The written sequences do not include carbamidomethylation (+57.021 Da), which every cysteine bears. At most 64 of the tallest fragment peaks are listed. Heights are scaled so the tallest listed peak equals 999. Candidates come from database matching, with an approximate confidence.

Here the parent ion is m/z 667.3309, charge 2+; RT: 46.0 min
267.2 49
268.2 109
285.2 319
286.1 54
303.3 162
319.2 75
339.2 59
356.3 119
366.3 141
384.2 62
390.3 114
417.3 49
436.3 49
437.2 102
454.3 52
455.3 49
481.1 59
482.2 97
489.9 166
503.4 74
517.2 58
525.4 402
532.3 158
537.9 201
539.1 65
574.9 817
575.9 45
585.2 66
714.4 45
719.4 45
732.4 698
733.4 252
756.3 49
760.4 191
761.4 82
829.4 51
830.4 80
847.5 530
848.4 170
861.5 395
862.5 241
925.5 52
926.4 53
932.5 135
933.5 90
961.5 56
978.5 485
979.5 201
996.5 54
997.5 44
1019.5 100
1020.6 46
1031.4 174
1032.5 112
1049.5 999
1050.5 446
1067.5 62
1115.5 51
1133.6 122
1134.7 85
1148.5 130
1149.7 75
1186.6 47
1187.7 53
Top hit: NAVAMDSLNDRK (confidence 0.99)
Modifications: none | Formula: C53H92N18O20S | Calculated mass: 1332.6456 Da | Explained intensity: 67% | Cleavages seen: 8 of 11 | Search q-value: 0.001 | Precursor neutral mass: 1332.647 Da
Matched peaks: 303.3 y(2), 532.3 y(4), 732.4 y(6), 847.5 y(7), 978.5 y(8), 489.9 y(8)++, 1049.5 y(9), 525.4 y(9)++, 1148.5 y(10), 574.9 y(10)++, 285.2 b(3), 356.3 b(4), 1031.4 b(10), 1187.7 b(11), 714.4 y(6)-H2O, 829.4 y(7)-H2O, 830.4 y(7)-NH3, 961.5 y(8)-NH3, 267.2 b(3)-H2O, 268.2 b(3)-NH3, 339.2 b(4)-NH3, 585.2 b(6)-NH3, 733.4 y(6) 13C, 848.4 y(7) 13C, 979.5 y(8) 13C, 1050.5 y(9) 13C, 1149.7 y(10) 13C

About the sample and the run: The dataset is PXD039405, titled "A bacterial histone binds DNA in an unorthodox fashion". enzyme=trypsin. Fragmentation | CID. The fragment scans are low resolution (about ±0.5 m/z).